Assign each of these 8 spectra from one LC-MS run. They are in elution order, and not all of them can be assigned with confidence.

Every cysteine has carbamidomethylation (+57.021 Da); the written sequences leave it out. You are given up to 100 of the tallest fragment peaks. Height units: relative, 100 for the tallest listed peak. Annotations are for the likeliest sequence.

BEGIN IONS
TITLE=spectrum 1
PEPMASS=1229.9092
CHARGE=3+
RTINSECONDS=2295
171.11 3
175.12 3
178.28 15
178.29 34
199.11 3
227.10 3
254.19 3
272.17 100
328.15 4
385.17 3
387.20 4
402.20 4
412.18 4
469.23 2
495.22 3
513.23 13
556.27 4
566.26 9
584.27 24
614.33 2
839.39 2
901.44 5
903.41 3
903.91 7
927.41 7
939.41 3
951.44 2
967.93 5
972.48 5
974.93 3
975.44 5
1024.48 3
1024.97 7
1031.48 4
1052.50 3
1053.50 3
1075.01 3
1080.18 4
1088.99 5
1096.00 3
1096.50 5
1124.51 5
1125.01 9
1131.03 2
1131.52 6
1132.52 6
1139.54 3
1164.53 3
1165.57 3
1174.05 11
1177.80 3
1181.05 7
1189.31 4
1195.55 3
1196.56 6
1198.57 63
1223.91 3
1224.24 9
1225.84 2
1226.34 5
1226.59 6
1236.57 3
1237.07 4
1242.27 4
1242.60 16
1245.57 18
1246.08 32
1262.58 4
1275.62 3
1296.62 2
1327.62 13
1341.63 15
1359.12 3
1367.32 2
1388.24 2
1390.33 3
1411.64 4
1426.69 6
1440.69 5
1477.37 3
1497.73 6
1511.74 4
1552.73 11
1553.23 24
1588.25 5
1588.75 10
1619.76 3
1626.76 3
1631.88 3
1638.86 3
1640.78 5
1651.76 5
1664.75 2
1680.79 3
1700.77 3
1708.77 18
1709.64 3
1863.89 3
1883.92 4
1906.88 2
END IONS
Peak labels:
- y1, 175.12
- y2, 272.17
- y3, 387.20
- y5, 614.33
- y8, 901.44
- y9, 972.48
- y11, 1198.57
- y12, 1327.62
- y13, 1426.69
- y14, 1497.73
- y15, 1640.78
- y19(2+), 1075.01
- y21(2+), 1196.56
- y27(2+), 1552.73
- y28(2+), 1588.25
- y30(2+), 1680.79
- b2, 199.11
- b3, 328.15
- b4, 385.17
- b5, 513.23
- b6, 584.27
- b9, 939.41
- b10, 1052.50
- b11, 1165.57
- b12, 1296.62
- b13, 1411.64
- b16(2+), 903.41
- b17(2+), 967.93
- b18(2+), 1024.48
- b19(2+), 1096.00
- b20(2+), 1131.52
- b21(2+), 1181.05
- b22(2+), 1245.57
- b31(2+), 1708.77
- b5-H2O, 495.22
- b6-H2O, 566.26
- b22-H2O(2+), 1236.57
- b22-NH3(2+), 1237.07
- a2, 171.11
- a6, 556.27
- p-H2O(3+), 1223.91
- p-NH3(3+), 1224.24
- int PE, 227.10
- int PEGQ, 412.18
- int PEEI, 469.23
- b18(2+) 13C, 1024.97
- b10 13C, 1053.50
- b19(2+) 13C, 1096.50
- b22(2+) 13C, 1246.08
- y27(2+) 13C, 1553.23
- y28(2+) 13C, 1588.75
Suggested sequence: TPEGQAPEEIIMDQHEEIE[+14.0157]AVEPEASAEQVDPR
Assignment confidence: 45%
Competing matches: TPEGQAPEEIIMDQHEEIEAVE[+14.0157]PEASAEQVDPR, probability 20%; TPEGQAPEEIIMDQHEE[+14.0157]IEAVEPEASAEQVDPR, probability 15%
Localization is not certain.

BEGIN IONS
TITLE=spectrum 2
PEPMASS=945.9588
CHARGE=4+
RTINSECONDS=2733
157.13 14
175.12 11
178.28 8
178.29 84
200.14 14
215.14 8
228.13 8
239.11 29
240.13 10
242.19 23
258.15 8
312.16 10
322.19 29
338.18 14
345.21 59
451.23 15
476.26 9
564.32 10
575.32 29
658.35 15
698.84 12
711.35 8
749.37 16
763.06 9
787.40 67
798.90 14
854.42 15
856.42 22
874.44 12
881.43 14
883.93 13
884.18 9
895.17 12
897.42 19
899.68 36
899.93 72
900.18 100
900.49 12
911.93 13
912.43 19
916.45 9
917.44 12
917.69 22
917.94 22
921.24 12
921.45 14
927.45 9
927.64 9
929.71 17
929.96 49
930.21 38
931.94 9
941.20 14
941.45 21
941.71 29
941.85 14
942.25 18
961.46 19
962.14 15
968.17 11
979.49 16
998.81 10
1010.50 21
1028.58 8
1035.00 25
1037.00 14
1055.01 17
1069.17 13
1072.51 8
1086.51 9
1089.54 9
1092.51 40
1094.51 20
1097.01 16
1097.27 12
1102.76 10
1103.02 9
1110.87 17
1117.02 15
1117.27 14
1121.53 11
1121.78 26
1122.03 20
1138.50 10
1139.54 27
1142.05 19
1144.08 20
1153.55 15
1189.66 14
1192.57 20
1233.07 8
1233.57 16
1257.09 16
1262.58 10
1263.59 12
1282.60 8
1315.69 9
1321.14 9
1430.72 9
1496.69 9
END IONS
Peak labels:
- y3, 345.21
- y4, 476.26
- y5, 575.32
- y7, 787.40
- y8, 900.49
- y9, 1028.58
- y12, 1315.69
- y12(2+), 658.35
- y13, 1430.72
- y15(2+), 854.42
- y16(2+), 911.93
- y17(2+), 961.46
- y18(2+), 1035.00
- y19(2+), 1092.51
- y20(2+), 1142.05
- y21(2+), 1192.57
- y22(2+), 1257.09
- y23(2+), 1321.14
- y30(3+), 1153.55
- y31(4+), 899.68
- y32(4+), 917.44
- b3, 322.19
- b4, 451.23
- b5, 564.32
- b6, 711.35
- b8, 897.42
- b9, 1010.50
- b10, 1139.54
- b12(2+), 698.84
- b13(2+), 749.37
- b14(2+), 798.90
- b15(2+), 856.42
- b16(2+), 929.96
- b17(2+), 979.49
- b18(2+), 1037.00
- b21(2+), 1233.07
- b28(3+), 1069.17
- b10-H2O, 1121.53
- b16-NH3(2+), 921.45
- a2, 157.13
- p-CH4SO(4+), 929.71
- p-H2O(4+), 941.20
- p-NH3(4+), 941.45
- int EK-H2O, 240.13
- int KI, 242.19
- int EK, 258.15
- int PDV, 312.16
- y31(4+) 13C, 899.93
- y31(4+) 13C2, 900.18
- y16(2+) 13C, 912.43
- y32(4+) 13C, 917.69
- y32(4+) 13C2, 917.94
- p-NH3(4+) 13C, 941.71
- b21(2+) 13C, 1233.57
Suggested sequence: IAHELM[+15.9949]ADLEKETVDFVDNYDGTEKIPDVMPTK isolated at M+1
Assignment confidence: 99%
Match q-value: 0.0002

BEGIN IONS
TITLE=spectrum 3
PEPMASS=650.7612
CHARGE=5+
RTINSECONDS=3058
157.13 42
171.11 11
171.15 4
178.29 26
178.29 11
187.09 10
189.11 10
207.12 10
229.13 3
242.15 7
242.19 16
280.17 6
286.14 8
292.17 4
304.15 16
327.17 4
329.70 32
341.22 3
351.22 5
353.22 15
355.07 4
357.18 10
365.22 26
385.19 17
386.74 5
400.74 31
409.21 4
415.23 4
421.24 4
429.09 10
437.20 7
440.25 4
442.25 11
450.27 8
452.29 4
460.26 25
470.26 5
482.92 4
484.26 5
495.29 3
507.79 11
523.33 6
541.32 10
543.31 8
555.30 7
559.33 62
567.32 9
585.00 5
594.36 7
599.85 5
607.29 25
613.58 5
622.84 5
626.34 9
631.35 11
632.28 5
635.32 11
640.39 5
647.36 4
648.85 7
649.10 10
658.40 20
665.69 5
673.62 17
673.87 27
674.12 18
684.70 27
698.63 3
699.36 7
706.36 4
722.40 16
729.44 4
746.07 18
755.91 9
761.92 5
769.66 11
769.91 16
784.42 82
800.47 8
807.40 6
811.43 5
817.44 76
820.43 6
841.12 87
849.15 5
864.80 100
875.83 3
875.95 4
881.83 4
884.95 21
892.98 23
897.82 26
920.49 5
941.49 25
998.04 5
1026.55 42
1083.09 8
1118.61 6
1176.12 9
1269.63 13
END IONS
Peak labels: no ion series assigned
Suggested sequence: unassigned

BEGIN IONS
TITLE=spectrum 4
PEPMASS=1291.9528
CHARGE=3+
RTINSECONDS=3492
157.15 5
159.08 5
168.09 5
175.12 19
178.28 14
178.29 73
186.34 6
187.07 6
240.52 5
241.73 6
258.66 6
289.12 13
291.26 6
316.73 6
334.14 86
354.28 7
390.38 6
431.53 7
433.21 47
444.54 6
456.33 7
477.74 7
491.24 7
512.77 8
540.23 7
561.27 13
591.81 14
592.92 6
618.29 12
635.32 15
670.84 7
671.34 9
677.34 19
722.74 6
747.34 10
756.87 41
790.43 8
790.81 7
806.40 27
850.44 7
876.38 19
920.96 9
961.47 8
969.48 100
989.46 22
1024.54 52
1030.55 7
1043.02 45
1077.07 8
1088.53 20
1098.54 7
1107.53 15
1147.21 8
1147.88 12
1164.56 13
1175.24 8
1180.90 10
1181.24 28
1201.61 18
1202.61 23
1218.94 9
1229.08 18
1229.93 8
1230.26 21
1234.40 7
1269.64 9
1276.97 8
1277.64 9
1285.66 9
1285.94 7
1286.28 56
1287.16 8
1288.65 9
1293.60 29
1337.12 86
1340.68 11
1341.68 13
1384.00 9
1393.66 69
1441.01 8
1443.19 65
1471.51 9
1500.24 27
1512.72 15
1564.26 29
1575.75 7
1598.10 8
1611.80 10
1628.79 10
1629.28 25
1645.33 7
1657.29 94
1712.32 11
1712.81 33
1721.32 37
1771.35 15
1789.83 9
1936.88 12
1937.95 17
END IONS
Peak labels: no ion series assigned
Suggested sequence: no reliable match

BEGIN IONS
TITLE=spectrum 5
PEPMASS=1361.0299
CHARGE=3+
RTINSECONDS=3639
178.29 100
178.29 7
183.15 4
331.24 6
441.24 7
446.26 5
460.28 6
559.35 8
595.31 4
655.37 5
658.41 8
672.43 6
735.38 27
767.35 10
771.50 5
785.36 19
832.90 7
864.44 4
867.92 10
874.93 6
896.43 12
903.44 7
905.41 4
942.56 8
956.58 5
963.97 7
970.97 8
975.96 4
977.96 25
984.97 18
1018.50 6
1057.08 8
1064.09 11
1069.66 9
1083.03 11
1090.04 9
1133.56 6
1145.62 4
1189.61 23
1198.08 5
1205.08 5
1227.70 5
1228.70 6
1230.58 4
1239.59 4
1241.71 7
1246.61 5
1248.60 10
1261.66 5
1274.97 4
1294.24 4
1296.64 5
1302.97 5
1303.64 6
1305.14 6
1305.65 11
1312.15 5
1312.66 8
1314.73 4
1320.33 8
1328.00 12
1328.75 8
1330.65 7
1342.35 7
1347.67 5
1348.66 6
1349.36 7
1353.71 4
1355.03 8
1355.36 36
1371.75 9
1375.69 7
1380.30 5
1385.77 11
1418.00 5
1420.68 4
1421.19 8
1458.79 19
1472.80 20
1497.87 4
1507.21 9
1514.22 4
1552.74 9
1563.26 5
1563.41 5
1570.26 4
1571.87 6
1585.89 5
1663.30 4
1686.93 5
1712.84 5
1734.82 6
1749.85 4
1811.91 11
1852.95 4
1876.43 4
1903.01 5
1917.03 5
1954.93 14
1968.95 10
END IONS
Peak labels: no ion series assigned
Suggested sequence: unknown

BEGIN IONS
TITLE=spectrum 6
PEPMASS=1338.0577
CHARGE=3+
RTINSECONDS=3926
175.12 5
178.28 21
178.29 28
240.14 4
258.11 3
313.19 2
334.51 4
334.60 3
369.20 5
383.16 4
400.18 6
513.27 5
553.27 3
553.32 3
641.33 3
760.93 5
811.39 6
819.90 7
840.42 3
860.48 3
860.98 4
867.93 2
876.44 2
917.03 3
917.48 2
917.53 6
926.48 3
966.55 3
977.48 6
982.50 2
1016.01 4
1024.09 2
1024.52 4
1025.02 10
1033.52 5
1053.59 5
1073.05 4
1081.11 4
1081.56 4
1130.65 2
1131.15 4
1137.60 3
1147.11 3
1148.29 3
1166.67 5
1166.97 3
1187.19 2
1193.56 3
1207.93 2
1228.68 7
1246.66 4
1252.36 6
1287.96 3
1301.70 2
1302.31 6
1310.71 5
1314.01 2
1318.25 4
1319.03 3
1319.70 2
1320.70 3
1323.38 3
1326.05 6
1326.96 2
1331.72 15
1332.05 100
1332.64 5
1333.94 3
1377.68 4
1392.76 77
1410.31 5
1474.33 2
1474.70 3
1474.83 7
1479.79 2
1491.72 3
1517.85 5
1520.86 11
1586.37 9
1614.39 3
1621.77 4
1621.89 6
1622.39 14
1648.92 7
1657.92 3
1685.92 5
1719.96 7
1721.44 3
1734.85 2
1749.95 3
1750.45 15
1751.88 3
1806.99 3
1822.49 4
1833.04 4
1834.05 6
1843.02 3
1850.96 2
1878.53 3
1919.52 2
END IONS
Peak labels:
- y1, 175.12
- y3, 369.20
- y5, 553.32
- y9, 966.55
- y10, 1053.59
- y11, 1166.67
- y13, 1392.76
- y14, 1520.86
- y14(2+), 760.93
- y15, 1648.92
- y16, 1719.96
- y16(2+), 860.48
- y17, 1833.04
- y17(2+), 917.03
- y19(2+), 1024.09
- y20(2+), 1081.11
- y21(2+), 1130.65
- y22(2+), 1187.19
- y27(2+), 1474.33
- y28(2+), 1517.85
- y29(2+), 1586.37
- y30(2+), 1621.89
- y32(2+), 1685.92
- y33(2+), 1721.44
- y34(2+), 1749.95
- b2, 258.11
- b4, 400.18
- b5, 513.27
- b7, 641.33
- b10, 840.42
- b11, 977.48
- b13, 1193.56
- b15, 1377.68
- b16, 1491.72
- b17(2+), 819.90
- b18, 1751.88
- b18(2+), 876.44
- b21(2+), 1033.52
- b29(2+), 1479.79
- b4-NH3, 383.16
- b6-NH3, 553.27
- b16-NH3, 1474.70
- b17-NH3, 1621.77
- b17-NH3(2+), 811.39
- b18-NH3, 1734.85
- b18-NH3(2+), 867.93
- b21-H2O(2+), 1024.52
- b21-NH3(2+), 1025.02
- b22-NH3(2+), 1081.56
- b23-H2O(2+), 1137.60
- b26-NH3(2+), 1301.70
- p-H2O(3+), 1331.72
- p-NH3(3+), 1332.05
- int LAQ, 313.19
- y16(2+) 13C, 860.98
- y17(2+) 13C, 917.53
- y21(2+) 13C, 1131.15
- y27(2+) 13C, 1474.83
- y30(2+) 13C, 1622.39
- y34(2+) 13C, 1750.45
- y17 13C, 1834.05
Suggested sequence: QEAALGAGAAHSEALNFIVNTILAQKPELSAQLTAIGHR isolated at M+1
Assignment confidence: 90%

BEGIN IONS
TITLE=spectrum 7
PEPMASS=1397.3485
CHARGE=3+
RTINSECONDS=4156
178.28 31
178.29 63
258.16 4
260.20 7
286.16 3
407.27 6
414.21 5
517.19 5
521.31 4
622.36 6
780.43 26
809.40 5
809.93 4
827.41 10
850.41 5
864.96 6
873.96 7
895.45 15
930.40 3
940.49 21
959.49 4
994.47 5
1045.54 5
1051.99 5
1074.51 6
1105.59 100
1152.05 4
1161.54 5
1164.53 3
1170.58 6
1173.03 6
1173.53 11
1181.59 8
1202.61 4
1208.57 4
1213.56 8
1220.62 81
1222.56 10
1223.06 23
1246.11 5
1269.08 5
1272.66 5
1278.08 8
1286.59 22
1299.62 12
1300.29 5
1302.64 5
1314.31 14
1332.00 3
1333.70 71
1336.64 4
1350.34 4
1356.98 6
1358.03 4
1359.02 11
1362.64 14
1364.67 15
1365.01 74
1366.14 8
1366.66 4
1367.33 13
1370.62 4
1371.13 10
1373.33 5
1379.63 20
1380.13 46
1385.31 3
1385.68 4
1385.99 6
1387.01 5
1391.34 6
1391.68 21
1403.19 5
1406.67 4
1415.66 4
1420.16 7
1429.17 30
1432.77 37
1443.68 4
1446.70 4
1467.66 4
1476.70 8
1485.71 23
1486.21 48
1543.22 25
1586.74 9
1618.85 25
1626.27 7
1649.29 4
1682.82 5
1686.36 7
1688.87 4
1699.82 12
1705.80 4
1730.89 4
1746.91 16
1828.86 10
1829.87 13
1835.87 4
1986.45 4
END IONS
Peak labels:
- y2, 260.20
- y3, 407.27
- y4, 521.31
- y5, 622.36
- y7, 780.43
- y8, 895.45
- y10, 1105.59
- y11, 1220.62
- y12, 1333.70
- y13, 1432.77
- y14, 1618.85
- y14(2+), 809.93
- y15, 1746.91
- y15(2+), 873.96
- y21(2+), 1181.59
- y22(2+), 1246.11
- y23(2+), 1302.64
- b7, 827.41
- b8, 940.49
- b10, 1170.58
- b11, 1299.62
- b13, 1443.68
- b14, 1586.74
- b15, 1699.82
- b15(2+), 850.41
- b16, 1828.86
- b21(2+), 1173.03
- b22(2+), 1222.56
- b23(2+), 1286.59
- b24(2+), 1379.63
- b25(2+), 1429.17
- b26(2+), 1485.71
- b27(2+), 1543.22
- b30(2+), 1705.80
- y11-H2O, 1202.61
- y15-H2O(2+), 864.96
- b7-H2O, 809.40
- b22-H2O(2+), 1213.56
- b23-NH3(2+), 1278.08
- b24-H2O(2+), 1370.62
- b24-NH3(2+), 1371.13
- b25-H2O(2+), 1420.16
- b26-H2O(2+), 1476.70
- p-H2O(3+), 1391.34
- p-NH3(3+), 1391.68
- int WV-CO, 258.16
- int WV, 286.16
- int VQW, 414.21
- b21(2+) 13C, 1173.53
- b22(2+) 13C, 1223.06
- b24(2+) 13C, 1380.13
- b26(2+) 13C, 1486.21
- b16 13C, 1829.87
Suggested sequence: SYPQHTIITEESGE[+14.0157]LEGTDQDVQWVIDPLDGTTNFIK
Assignment confidence: 90%
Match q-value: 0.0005

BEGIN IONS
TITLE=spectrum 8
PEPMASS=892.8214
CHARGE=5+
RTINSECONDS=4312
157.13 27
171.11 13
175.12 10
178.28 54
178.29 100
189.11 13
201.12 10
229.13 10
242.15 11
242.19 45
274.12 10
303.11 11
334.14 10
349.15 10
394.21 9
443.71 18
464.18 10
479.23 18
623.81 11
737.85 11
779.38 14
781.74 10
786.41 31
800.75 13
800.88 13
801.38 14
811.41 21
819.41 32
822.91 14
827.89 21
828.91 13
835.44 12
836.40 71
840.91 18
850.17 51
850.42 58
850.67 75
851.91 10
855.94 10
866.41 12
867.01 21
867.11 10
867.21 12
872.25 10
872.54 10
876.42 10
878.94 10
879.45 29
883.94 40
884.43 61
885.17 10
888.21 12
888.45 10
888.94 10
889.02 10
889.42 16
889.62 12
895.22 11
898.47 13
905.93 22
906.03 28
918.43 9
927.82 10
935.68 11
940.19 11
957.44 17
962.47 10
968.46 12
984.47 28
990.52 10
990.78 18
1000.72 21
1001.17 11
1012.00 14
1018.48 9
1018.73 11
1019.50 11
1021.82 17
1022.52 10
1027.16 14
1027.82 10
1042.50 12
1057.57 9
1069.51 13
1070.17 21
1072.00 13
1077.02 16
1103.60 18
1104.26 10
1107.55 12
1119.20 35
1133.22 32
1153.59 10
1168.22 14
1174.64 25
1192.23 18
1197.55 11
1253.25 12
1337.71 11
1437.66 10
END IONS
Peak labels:
- y1, 175.12
- y13(2+), 737.85
- y15(2+), 851.91
- y20(2+), 1107.55
- y23(3+), 879.45
- y26(3+), 984.47
- y27(3+), 1027.16
- y28(3+), 1070.17
- y29(3+), 1119.20
- y30(3+), 1168.22
- b2, 274.12
- b8, 957.44
- y7-H2O, 811.41
- p-H2O(5+), 889.02
Suggested sequence: CIVEQQQAFFEQGEEYMKPMVLADIAQAVEM[+15.9949]HESTISR isolated at M+1
Assignment confidence: 60%
Competing matches: CIVEQQQAFFEQ[+0.9840]GEEYMKPMVLADIAQAVEM[+15.9949]HESTISR, probability 15%
A deamidated peptide is hard to tell from a heavier isotope of the unmodified one.

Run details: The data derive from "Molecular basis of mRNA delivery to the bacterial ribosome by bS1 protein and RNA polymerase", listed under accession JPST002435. The origin of the sample is Escherichia coli. Whole-cell cross-linking of E. coli, RpoB pull-down, digestion, peptide size-exclusion chromatography fractionation; LC-MS/MS on Orbitrap Fusion Lumos. Experimental condition: fraction: peptide SEC fraction 5. Digestion of the proteins employed trypsin. The peptide ions were fragmented by HCD; the mass spectrometer was Orbitrap Fusion Lumos.